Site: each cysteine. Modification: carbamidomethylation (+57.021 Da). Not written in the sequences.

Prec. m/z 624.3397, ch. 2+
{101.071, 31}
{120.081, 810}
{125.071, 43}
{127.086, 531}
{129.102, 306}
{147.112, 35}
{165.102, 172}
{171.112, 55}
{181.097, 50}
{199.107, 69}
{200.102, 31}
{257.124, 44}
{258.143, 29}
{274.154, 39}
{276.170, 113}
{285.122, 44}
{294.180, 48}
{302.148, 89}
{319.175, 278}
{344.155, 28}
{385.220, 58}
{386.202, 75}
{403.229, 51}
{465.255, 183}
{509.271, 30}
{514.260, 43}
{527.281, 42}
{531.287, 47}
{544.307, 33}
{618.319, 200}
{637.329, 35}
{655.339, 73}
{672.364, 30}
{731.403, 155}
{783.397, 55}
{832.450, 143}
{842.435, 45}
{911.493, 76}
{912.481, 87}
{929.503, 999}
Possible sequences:
- FK(+43.01)PTLSQQQK (confidence 0.85)
PTMs: carbamylation on K2; Molecular formula: C55H90N16O17; Error: -1.7 ppm; Intensity explained: 76%; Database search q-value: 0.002
Explained peaks:
* 101.071 = Imm-Q
* 120.081 = Imm-F
* 129.102 = y_1-H2O+
* 147.112 = y_1+
* 171.112 = internal PT-CO
* 181.097 = internal PT-H2O
* 199.107 = internal PT
* 257.124 = internal QQ
* 258.143 = y_2-NH3+
* 302.148 = b_2-NH3+
* 319.175 = b_2+
* 344.155 = internal SQQ
* 385.220 = y_3-H2O+
* 386.202 = y_3-NH3+
* 403.229 = y_3+
* 465.255 = y_8++
* 514.260 = y_4-NH3+
* 527.281 = internal PTLSQ
* 531.287 = y_4+
* 618.319 = y_5+
* 655.339 = internal PTLSQQ
* 731.403 = y_6+
* 832.450 = y_7+
* 911.493 = y_8-H2O+
* 912.481 = y_8-NH3+
* 929.503 = y_8+

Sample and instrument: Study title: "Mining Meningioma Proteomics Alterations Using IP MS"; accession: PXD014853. Sampled organism(s): Homo sapiens. Conditions of this sample: material: brain tumor tissue lysate; treatment: immunoprecipitation with anti-ANXA2 antibody; extract: ANXA2 immunoprecipitate, SDS-PAGE separated. Proteolysis: trypsin. How were the spectra acquired? On Q Exactive, using HCD.